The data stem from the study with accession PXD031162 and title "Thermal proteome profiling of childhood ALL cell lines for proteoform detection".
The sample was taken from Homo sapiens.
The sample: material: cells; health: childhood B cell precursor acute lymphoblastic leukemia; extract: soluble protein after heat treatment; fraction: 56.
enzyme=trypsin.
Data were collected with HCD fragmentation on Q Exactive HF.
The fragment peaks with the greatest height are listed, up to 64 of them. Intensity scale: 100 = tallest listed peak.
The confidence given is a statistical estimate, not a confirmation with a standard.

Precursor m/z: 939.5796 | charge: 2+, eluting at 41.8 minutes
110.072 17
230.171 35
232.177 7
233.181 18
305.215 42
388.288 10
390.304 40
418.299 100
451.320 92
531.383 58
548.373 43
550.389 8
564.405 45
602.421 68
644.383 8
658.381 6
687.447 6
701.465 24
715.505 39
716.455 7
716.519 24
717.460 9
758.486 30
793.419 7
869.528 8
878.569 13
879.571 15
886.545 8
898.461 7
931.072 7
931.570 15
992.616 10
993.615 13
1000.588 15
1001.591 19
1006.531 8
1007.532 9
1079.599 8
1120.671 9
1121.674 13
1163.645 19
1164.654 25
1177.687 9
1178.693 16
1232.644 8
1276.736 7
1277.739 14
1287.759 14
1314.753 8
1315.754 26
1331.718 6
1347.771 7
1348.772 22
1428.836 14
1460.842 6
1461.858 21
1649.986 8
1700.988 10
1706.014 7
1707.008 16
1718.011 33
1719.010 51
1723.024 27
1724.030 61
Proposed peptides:
1. (tmtpro)-LLALYNQGHIK(tmtpro)	very high
Molecular formula: C75[13C]14H146N18[15N]4O21
Mass error: +3.3 ppm
Explained intensity: 55%
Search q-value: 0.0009
Protein: Synaptic vesicle membrane protein VAT-1 homolog (VAT1, Q99536)
Organism: Homo sapiens
Observed mass: 1877.145 Da
What each peak is: 110.07 -> imm. H | 305.22 -> cleaved tag | 390.30 -> a1 | 418.30 -> b1 | 451.32 -> y1 | 531.38 -> b2 | 564.41 -> y2 | 602.42 -> b3 | 701.47 -> y3 | 715.51 -> b4 | 758.49 -> y4 | 878.57 -> b5 | 879.57 -> b5 M+1 | 886.55 -> y5 | 931.07 -> prec-17(2+) | 992.62 -> b6 | 1000.59 -> y6 | 1001.59 -> y6 M+1 | 1120.67 -> b7 | 1121.67 -> b7 M+1 | 1163.65 -> y7 | 1164.65 -> y7 M+1 | 1177.69 -> b8 | 1276.74 -> y8 | 1314.75 -> b9 | 1347.77 -> y9